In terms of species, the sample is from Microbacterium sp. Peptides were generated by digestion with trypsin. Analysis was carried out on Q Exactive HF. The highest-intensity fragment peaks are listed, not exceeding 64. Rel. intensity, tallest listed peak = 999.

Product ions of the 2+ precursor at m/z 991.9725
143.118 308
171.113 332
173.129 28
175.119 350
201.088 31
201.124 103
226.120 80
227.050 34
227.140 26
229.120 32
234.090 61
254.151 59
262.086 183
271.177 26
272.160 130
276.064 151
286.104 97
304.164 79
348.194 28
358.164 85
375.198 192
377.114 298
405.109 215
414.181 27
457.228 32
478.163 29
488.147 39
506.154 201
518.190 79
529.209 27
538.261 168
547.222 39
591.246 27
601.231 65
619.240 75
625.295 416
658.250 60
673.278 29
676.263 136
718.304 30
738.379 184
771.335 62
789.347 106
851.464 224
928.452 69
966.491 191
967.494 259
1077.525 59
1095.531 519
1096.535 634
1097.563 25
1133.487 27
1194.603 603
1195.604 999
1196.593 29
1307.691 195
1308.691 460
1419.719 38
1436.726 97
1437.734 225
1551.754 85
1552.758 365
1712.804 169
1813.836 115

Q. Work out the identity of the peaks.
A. y1 +R at 175.119, y2 +E at 304.164, y3 +A at 375.198, y4 +Y at 538.261, y5 +S at 625.295, y6 +L at 738.379, y7 +L at 851.464, y8 +D at 966.491, y9 +E at 1095.531, y10 +V at 1194.603, y11 +I at 1307.691, y12 +E at 1436.726, y13 +D at 1551.754, b2 +AV at 171.113, b3 +T at 272.160, b5 +C(+57.02)D at 547.222, b6 +E at 676.263, b7 +I at 789.347, y9-H2O at 1077.525, b3-H2O at 254.151, b4-H2O at 414.181, b5-H2O at 529.209, b6-H2O at 658.250, b7-H2O at 771.335, a2 at 143.118, int VT-CO at 173.129, int AE at 201.088, int VT at 201.124, int VE at 229.120, int TC(+57.02)-CO at 234.090, int TC(+57.02) at 262.086, int C(+57.02)D at 276.064, int DEI at 358.164, int TC(+57.02)D at 377.114, int C(+57.02)DE at 405.109, int DEIV at 457.228, int TC(+57.02)DE at 506.154, int C(+57.02)DEI at 518.190, y9 M+1 at 1096.535

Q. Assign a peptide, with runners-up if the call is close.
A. AVTC(+57.02)DEIVEDLLSYAER, 99%

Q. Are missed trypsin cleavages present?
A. The peptide contains none.